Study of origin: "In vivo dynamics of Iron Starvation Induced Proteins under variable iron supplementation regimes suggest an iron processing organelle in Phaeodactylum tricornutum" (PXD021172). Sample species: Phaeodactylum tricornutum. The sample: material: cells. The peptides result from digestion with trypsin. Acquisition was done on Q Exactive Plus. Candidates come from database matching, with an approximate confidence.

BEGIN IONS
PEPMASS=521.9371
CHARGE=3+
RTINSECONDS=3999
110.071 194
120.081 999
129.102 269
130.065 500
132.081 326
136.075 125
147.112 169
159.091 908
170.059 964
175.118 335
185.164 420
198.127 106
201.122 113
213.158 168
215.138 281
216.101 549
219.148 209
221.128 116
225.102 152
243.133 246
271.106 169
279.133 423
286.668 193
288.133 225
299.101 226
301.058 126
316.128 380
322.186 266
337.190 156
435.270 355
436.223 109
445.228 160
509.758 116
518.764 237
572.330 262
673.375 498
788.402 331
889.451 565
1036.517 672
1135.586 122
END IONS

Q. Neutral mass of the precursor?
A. 1562.789 Da, found by subtracting 1.00728 from the m/z and multiplying the difference by 3.

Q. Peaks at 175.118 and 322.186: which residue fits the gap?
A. The spacing comes out at 147.068. That corresponds to phenylalanine (F), residue mass 147.068.

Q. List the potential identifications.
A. WELVFTDTHLFR
Certainty: 99%

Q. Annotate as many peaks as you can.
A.
  110.071 Imm-H
  120.081 Imm-F
  159.091 Imm-W
  175.118 y1
  185.164 internal LV-CO
  213.158 internal LV
  215.138 internal EL-CO
  243.133 internal EL
  286.668 y4²⁺
  288.133 a2
  316.128 b2
  322.186 y2
  337.190 y5²⁺
  435.270 y3
  436.223 y7-H2O²⁺
  445.228 y7²⁺
  509.758 y8-H2O²⁺
  518.764 y8²⁺
  572.330 y4
  673.375 y5
  788.402 y6
  889.451 y7
  1036.517 y8
  1135.586 y9

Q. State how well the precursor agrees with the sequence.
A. Referenced to the computed m/z of 521.9367, the error is +0.8 ppm.

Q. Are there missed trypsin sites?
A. No missed cleavages.

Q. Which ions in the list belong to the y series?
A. y1, y2, y3, y4, y5, y6, y7, y8 and y9.

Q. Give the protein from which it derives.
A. Plastid lipid-associated protein/fibrillin conserved domain-containing protein (PHATRDRAFT_49943, B7GCE0), residues 201 to 212.